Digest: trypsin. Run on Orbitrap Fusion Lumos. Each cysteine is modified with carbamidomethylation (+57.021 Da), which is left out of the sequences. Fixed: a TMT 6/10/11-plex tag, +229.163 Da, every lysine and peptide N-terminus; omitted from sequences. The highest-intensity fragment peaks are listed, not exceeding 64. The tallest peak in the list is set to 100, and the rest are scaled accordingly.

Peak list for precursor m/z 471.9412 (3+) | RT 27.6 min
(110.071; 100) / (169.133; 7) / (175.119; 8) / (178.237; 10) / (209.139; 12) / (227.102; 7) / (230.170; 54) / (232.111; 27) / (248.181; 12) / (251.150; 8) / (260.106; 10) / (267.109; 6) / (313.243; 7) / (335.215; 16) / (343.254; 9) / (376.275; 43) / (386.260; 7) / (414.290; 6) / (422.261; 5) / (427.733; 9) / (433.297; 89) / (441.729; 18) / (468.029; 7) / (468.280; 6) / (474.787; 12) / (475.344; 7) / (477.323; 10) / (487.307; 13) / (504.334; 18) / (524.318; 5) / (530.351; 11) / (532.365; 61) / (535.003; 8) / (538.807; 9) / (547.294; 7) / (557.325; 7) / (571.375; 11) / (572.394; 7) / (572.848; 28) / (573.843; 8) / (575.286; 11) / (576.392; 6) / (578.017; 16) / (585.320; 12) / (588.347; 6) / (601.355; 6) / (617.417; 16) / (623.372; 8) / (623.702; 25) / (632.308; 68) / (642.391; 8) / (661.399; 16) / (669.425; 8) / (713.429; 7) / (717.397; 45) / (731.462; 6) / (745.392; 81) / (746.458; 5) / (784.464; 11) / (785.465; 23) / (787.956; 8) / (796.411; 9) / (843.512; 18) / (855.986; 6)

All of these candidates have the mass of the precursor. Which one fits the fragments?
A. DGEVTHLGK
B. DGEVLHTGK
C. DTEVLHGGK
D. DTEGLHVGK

Which one? D, DTEGLHVGK. How many b and y ions match? 2 for A, 2 for B, 3 for C and 9 for D.

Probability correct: 0.99
Annotated peaks:
  110.071 imm H
  230.170 intact tag
  251.150 internal-LH
  335.215 y4^2
  376.275 y1
  433.297 y2
  441.729 b6^2
  532.365 y3
  547.294 a3
  575.286 b3
  632.308 b4
  669.425 y4
  717.397 a5
  745.392 b5